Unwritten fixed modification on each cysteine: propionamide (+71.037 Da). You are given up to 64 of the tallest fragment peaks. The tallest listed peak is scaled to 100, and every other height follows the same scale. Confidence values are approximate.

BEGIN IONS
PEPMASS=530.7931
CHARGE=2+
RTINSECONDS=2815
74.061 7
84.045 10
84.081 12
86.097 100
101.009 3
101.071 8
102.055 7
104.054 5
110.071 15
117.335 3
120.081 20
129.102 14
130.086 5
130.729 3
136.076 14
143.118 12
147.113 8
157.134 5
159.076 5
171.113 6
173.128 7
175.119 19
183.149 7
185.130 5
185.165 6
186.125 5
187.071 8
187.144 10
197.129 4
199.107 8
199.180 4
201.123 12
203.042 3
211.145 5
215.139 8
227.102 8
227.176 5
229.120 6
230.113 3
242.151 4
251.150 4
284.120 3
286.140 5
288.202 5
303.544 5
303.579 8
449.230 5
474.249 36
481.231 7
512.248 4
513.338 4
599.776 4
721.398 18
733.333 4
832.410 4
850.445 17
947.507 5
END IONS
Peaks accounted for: y1 +R (175.119), y2 +L (288.202), y6 (721.398), y7 +E (850.445), y8 +P (947.507), y8++ (474.249), b2 +LP (211.145), a2 (183.149), internal-EG-CO (159.076), internal-EG (187.071), internal-PE-CO (199.107), internal-PE (227.102), internal-TQ (230.113), internal-QL (242.151), immonium T (74.061), immonium E-H2O (84.045), immonium L/I (86.097), immonium Q (101.071), immonium E (102.055), immonium F (120.081)
Interpretation: LPEGFTQLR
Probability: 98%
Close rivals: none close
PTMs: none
Molecular formula: C48H77N13O14
Mass error: +0.3 ppm
Bonds covered: 5 of 8
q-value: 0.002
Source protein: Protein scribble homolog (SCRIB, A0A3Q1LUY1)
Location: 120-128
Residues the ladder does not order: G4-Q7

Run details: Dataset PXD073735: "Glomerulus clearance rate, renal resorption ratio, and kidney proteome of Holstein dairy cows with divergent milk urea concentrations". The sample was taken from Bos taurus. Sample details: strain: German Holstein; material: kidney cortex and medulla; medium: total mixed ration, 15% crude protein. Protease used: trypsin. Acquired on Q Exactive HF.